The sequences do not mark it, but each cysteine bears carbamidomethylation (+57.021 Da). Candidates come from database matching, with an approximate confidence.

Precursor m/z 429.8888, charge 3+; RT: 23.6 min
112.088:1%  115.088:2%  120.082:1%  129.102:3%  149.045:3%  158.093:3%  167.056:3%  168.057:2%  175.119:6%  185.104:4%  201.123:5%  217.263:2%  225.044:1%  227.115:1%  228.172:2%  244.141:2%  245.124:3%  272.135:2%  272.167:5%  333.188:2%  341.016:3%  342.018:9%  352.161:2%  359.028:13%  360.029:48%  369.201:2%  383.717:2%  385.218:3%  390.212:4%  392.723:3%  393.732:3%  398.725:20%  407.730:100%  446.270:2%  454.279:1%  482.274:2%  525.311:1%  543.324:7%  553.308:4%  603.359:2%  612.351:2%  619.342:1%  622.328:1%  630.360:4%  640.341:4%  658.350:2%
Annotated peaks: 175.119 is y1, 201.123 is a2, 185.104 is y3^2+, 245.124 is y4-NH3^2+, 158.093 is y1-NH3, 369.201 is y3, 112.088 is imm. R-NH3, 619.342 is y5
Top hit: DIDEPVLHHGR (probable, 85%)
Mods: none
Elemental formula: C55H86N18O18
Calculated mass: 1286.6367 Da
Precursor error: +6.1 ppm
Cleavages seen: 3 of 10
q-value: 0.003
Observed mass: 1286.645 Da
Order taken from the database: D1-V6, L7-H8, H9-G10

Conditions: Proteins were digested with trypsin. Peptides were fragmented with HCD and the spectra were recorded on Q Exactive.